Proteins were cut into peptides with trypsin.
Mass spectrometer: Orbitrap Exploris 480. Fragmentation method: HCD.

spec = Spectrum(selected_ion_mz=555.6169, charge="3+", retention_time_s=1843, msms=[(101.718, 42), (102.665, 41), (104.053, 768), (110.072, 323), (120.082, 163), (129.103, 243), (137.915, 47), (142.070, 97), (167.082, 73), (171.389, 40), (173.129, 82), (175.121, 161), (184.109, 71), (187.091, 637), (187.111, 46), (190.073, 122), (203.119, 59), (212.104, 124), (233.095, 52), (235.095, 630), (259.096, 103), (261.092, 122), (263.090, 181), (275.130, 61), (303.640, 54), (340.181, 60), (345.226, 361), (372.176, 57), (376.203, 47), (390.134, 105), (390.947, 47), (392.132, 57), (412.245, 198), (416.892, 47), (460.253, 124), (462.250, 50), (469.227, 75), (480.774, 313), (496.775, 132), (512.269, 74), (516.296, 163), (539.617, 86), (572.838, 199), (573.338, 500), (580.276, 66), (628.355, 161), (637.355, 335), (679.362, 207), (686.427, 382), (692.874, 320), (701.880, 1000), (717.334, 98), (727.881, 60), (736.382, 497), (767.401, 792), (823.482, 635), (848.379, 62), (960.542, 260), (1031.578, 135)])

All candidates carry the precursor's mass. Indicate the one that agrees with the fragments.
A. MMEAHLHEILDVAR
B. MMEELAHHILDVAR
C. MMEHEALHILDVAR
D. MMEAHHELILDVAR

MMEELAHHILDVAR, choice B. The b and y ions that match come to 10 for A, 17 for B, 12 for C and 10 for D.

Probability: 99%
Ion assignments:
imm(M)	104.053
imm(H)	110.072
y1	175.121
int. ME-CO	233.095
a2	235.095
int. EE	259.096
int. ME	261.092
b2	263.090
y3	345.226
int. EEL	372.176
int. MEE	390.134
b3	392.132
y7++	412.245
y4	460.253
y8++	480.774
y9++	516.296
y10++	572.838
y5	573.338
y11-H2O++	628.355
y11++	637.355
y6	686.427
y12-H2O++	692.874
y12++	701.880
y13++	767.401
y7	823.482
y8	960.542
y9	1031.578